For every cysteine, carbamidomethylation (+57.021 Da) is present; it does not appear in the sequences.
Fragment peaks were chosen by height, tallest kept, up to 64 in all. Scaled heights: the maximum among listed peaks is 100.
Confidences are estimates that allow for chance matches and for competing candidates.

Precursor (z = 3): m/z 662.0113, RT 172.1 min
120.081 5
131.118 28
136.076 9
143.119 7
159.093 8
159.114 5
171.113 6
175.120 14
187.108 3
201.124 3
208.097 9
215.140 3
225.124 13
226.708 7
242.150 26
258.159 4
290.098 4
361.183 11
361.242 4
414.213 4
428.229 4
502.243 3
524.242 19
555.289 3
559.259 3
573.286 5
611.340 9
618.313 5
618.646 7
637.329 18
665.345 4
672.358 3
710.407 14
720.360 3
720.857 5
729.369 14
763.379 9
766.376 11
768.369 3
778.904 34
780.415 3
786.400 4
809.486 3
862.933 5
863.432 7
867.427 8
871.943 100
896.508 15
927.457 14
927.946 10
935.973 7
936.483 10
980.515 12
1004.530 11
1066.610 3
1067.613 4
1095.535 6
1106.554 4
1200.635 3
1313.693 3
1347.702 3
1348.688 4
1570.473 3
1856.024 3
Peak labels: y1 at 175.12; y3 at 361.18; y4 at 524.24; y5 at 637.33; y6 at 766.38; y7 at 867.43; y8 at 980.52; y9^2 at 559.26; y11^2 at 665.35; y12^2 at 729.37; y13^2 at 778.90; y14^2 at 871.94; y15^2 at 935.97; b2 at 242.15; b3 at 428.23; b8 at 1004.53; b11 at 1347.70; y12-18^2 at 720.36; y12-17^2 at 720.86; y14-18^2 at 862.93; y14-17^2 at 863.43; y15-17^2 at 927.46; b2-17 at 225.12; b10-18 at 1200.64; int LT at 215.14; int QWV at 414.21; imm Y at 136.08; imm W at 159.09; y15^2 13C at 936.48
Rank 1: LQWVQLVDLTEIYGER with a sodium ion in place of a proton (+21.982 Da) (unlocalised) (0.90)
Source protein: General transcription factor 3C polypeptide 4 (GTF3C4, Q9UKN8)
Protein positions: 200-215
Species: Homo sapiens

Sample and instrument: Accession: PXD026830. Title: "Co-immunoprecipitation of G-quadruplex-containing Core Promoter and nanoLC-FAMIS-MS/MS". The sample derives from Homo sapiens. Recorded for this sample: strain: HEK293T; material: nuclear extract; extract: pull-down with biotinylated G4-containing core promoter DNA; treatment: TMPyP4; dose: 20 µM. The digesting enzyme was trypsin. Mass spectrometer: Orbitrap Exploris 480. Fragmentation method: HCD.